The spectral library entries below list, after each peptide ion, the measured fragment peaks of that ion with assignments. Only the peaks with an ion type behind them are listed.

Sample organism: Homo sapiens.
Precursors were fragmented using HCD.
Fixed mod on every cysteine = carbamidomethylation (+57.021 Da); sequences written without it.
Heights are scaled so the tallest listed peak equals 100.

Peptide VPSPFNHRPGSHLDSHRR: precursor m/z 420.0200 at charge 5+
110.072[16.7] imm. H,
120.081[17.4] imm. F,
175.120[39.7] y1,
278.160[67.8] y4++,
392.215[9.8] y6++,
400.209[23.1] y17^5,
400.408[22.6] y17^5 iso1,
485.590[68.4] y12+++,
523.603[38.0] y13+++,
572.626[33.8] y14+++,
572.960[68.1] y14+++ iso1,
581.300[24.9] y10++,
604.980[62.9] y15+++,
605.311[100.0] y15+++ iso1,
633.986[36.0] y16+++
Match probability: 0.99

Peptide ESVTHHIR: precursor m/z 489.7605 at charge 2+
110.072[45.5] imm. H,
159.114[33.6] int(SV-CO),
175.120[72.3] y1,
187.109[6.6] int(SV),
199.073[8.1] b2-H2O,
217.083[12.3] b2,
239.115[26.8] int(TH),
251.151[11.5] int(HI),
281.665[22.6] y4++,
288.205[41.5] y2,
332.191[11.5] y5++,
381.722[6.5] y6++,
425.267[97.9] y3,
562.327[61.1] y4,
663.373[100.0] y5,
762.447[20.4] y6,
849.462[7.3] y7
Match probability: 0.99